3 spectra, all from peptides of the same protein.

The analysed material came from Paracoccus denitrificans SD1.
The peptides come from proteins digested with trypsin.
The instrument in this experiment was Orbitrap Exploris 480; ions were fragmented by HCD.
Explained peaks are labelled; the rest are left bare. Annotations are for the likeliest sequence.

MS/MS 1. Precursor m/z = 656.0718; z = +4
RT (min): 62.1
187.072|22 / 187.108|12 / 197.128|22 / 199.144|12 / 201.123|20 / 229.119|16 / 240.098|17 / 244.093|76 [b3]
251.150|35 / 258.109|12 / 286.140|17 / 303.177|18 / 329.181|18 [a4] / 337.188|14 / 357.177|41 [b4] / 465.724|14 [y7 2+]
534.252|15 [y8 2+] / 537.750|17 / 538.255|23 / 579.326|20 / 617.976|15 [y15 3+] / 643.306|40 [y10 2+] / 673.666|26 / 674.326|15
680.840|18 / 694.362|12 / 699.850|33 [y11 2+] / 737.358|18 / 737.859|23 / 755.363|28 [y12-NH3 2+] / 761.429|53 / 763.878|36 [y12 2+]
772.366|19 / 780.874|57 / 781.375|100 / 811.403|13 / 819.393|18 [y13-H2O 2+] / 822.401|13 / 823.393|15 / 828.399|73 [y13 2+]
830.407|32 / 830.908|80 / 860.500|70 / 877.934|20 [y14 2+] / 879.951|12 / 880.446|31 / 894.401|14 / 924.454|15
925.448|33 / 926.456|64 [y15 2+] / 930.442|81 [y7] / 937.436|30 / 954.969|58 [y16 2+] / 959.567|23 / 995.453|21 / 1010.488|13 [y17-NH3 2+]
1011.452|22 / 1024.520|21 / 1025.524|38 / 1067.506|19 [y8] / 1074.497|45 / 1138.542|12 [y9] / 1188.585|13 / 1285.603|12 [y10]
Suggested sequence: GGEIVEQGPVEQIFAHPQHEYTR (near certain)

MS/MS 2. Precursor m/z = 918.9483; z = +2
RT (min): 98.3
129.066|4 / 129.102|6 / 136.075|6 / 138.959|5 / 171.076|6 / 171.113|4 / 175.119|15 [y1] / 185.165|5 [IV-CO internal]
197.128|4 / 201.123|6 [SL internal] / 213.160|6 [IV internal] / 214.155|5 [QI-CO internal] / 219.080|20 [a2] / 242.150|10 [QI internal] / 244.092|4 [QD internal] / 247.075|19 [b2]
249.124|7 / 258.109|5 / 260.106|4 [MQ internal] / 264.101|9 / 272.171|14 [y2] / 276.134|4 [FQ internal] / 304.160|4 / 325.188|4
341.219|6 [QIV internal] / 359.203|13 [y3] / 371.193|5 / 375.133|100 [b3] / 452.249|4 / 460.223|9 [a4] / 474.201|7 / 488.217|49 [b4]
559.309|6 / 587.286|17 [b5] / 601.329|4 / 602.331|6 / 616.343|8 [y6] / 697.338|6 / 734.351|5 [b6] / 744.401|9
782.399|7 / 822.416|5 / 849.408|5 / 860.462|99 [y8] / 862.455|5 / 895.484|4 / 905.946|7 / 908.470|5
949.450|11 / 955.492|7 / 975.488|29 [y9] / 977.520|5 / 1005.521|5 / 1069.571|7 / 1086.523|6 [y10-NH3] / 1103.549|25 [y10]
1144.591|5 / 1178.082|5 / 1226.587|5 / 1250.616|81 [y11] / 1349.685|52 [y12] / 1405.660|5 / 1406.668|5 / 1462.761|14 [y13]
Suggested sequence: DMQIVFQDPFGSLSPR (near certain)

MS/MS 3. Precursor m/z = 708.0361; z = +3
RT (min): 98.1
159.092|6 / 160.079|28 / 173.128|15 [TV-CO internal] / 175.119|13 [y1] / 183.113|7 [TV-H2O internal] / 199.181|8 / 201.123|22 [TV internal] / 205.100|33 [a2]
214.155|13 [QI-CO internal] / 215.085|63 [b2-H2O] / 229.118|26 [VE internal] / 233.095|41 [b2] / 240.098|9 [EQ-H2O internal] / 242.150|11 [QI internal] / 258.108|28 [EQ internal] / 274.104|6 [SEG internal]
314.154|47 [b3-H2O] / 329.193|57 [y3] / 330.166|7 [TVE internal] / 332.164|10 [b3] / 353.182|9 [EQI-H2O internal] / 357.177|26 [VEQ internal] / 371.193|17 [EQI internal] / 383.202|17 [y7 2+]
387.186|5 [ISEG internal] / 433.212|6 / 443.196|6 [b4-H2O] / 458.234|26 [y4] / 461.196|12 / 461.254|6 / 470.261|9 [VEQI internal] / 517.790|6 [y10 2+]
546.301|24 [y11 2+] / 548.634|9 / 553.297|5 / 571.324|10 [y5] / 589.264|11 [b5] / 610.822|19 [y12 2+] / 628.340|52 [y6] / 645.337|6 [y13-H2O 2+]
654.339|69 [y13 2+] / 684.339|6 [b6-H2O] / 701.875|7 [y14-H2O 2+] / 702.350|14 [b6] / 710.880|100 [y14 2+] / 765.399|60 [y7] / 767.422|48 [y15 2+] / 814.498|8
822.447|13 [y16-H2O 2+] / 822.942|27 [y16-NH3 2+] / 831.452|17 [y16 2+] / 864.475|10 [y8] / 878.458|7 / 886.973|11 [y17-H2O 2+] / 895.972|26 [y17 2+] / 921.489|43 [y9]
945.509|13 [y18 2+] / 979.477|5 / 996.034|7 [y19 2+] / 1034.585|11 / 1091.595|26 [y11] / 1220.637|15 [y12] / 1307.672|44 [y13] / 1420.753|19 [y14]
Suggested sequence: MTVEQIISEGLGVHGIEPGR (near certain)

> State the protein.
ABC transporter related protein (Pden_1804, A1B307).

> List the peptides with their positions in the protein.
GGEIVEQGPVEQIFAHPQHEYTR (229-251), DMQIVFQDPFGSLSPR (360-375), MTVEQIISEGLGVHGIEPGR (376-395).

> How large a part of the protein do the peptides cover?
They cover 11% of the protein, 59 of its 537 residues.